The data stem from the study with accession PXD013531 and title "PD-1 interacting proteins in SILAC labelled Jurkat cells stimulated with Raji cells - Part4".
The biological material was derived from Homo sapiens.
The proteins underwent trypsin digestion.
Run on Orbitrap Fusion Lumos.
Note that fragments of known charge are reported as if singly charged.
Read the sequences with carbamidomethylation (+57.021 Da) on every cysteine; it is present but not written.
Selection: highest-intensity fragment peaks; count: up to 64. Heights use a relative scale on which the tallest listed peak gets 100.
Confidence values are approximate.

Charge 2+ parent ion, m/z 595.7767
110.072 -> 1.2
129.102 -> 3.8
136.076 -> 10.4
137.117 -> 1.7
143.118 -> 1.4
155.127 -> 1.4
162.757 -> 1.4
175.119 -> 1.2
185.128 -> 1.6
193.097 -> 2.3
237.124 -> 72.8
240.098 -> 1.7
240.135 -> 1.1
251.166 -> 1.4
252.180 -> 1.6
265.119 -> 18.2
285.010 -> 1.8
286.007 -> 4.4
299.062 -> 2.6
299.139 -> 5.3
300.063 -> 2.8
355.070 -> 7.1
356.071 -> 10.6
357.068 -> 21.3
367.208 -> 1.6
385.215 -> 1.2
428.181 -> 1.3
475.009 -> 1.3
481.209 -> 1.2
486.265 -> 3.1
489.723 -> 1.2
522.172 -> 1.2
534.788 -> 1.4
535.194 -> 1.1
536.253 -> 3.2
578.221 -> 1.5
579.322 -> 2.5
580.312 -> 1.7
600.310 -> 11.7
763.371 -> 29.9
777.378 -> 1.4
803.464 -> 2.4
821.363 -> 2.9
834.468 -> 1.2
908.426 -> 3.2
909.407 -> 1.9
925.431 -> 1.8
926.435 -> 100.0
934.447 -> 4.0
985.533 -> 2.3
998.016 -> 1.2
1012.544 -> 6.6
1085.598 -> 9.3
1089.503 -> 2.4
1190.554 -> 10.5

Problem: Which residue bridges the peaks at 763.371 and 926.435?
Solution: The distance between the peaks is 163.064, which fits the residue mass of tyrosine (Y), 163.063.

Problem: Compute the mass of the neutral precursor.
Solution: By the relation M = (m/z − 1.00728) × 2, M is 1189.539 Da.

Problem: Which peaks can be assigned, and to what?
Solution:
m/z 155.13: y1
m/z 385.22: y3
m/z 486.27: y4
m/z 600.31: y5
m/z 763.37: y6
m/z 926.44: y7
m/z 1089.50: y8
m/z 265.12: b2
m/z 428.18: b3
m/z 137.12: y1-H2O
m/z 367.21: y3-H2O
m/z 908.43: y7-H2O
m/z 909.41: y7-NH3
m/z 536.25: y8-H2O^2
m/z 237.12: a2
m/z 136.08: immonium Y

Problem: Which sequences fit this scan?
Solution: TYYYNTETK(+8)
Est. probability: 99%
Alternatives: none found

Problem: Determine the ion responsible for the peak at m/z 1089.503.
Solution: The ion at m/z 1089.503 is y8, corresponding to the last 8 residues (YYYNTETK), charge 1+.

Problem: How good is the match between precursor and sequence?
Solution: The deviation from the calculated m/z of 595.7764 is +0.5 ppm.

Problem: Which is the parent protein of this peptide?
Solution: Pre-mRNA-processing factor 40 homolog A (PRPF40A, O75400), residues 156 to 164.

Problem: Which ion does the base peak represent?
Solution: The m/z 926.435 peak is y7, meaning the last 7 residues (YYNTETK), charge 1+.